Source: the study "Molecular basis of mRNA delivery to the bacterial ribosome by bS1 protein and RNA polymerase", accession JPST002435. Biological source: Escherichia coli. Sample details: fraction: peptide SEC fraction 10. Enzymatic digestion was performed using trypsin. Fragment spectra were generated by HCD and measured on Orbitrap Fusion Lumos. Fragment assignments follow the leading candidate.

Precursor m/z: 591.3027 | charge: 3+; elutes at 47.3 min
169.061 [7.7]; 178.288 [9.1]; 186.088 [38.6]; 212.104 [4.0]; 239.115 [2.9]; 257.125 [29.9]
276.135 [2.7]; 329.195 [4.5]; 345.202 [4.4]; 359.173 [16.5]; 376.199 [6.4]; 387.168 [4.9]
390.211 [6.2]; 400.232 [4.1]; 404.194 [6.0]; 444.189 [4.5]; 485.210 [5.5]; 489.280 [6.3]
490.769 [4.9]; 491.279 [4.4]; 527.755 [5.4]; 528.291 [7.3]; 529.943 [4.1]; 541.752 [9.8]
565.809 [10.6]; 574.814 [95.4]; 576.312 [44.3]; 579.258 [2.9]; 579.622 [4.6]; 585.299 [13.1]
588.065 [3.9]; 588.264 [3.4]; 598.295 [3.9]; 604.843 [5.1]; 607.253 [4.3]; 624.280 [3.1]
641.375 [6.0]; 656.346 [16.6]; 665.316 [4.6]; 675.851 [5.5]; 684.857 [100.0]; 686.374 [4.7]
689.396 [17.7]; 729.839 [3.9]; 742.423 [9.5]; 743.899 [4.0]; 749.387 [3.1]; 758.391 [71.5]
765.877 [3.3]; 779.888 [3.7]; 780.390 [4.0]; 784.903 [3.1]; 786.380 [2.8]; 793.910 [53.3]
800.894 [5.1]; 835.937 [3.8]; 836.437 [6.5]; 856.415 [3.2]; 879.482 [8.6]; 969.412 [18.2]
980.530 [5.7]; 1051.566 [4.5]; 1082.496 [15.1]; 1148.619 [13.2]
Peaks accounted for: y3 = 329.195 | y4 = 400.232 | y5 = 528.291 | y6 = 641.375 | y7 = 742.423 | y8 = 879.482 | y9 = 980.530 | y9²⁺ = 490.769 | y10 = 1051.566 | y11 = 1148.619 | y11²⁺ = 574.814 | y12²⁺ = 656.346 | y13²⁺ = 684.857 | y14²⁺ = 758.391 | y15²⁺ = 793.910 | b2 = 186.088 | b3 = 257.125 | b4 = 404.194 | b6 = 624.280 | y11-H2O²⁺ = 565.809 | y13-H2O²⁺ = 675.851 | y14-H2O²⁺ = 749.387 | y15-H2O²⁺ = 784.903 | b2-NH3 = 169.061 | b3-H2O = 239.115 | b4-NH3 = 387.168 | b5-NH3 = 444.189 | b6-NH3 = 607.253 | a4 = 376.199 | parent-H2O³⁺ = 585.299 | int(AFG) = 276.135
Top candidate: ANAFGYPATHTIQAPGR, firm
PTMs: none | Calculated mass: 1770.8802 Da | Mass error: +3.4 ppm | Intensity explained: 69% | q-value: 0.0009 | Specificity: one end was not made by the enzyme